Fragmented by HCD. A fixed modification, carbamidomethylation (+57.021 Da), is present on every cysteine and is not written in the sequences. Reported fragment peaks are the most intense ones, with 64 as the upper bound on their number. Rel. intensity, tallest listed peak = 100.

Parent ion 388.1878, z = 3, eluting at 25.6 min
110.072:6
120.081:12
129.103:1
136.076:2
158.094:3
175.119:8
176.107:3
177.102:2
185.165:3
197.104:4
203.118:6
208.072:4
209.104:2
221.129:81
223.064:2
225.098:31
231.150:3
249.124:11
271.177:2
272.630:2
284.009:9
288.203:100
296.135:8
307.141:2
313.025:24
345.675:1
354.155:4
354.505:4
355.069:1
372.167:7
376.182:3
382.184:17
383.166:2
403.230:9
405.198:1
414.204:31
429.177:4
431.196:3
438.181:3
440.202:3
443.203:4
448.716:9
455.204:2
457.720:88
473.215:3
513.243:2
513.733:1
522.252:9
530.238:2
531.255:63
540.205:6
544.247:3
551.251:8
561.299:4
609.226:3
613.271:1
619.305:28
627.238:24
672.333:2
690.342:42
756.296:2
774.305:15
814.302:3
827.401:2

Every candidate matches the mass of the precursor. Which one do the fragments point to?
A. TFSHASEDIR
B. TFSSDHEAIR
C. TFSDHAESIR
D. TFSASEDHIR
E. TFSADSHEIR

The answer is A. Match counts for b and y ions: 15 for A, 8 for B, 8 for C, 8 for D and 8 for E.

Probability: 0.99
Peak annotations:
110.072,immonium H
120.081,immonium F
158.094,y1-NH3
175.119,y1
197.104,int(SH-CO)
209.104,int(HA)
221.129,a2
225.098,int(SH)
249.124,b2
271.177,y2-NH3
272.630,b5++
288.203,y2
296.135,int(SHA)
307.141,b6-H2O++
345.675,y6++
354.155,int(FSH-H2O)
354.505,y9+++
372.167,int(FSH)
382.184,precursor-H2O+++
383.166,int(SHAS)
403.230,y3
405.198,y7-H2O++
414.204,y7++
429.177,b8-H2O++
438.181,b8++
443.203,int(FSHA)
448.716,y8-H2O++
455.204,b4-H2O
457.720,y8++
473.215,b4
522.252,y9-H2O++
531.255,y9++
544.247,b5
613.271,b6-H2O
619.305,y5
672.333,y6-H2O
690.342,y6
827.401,y7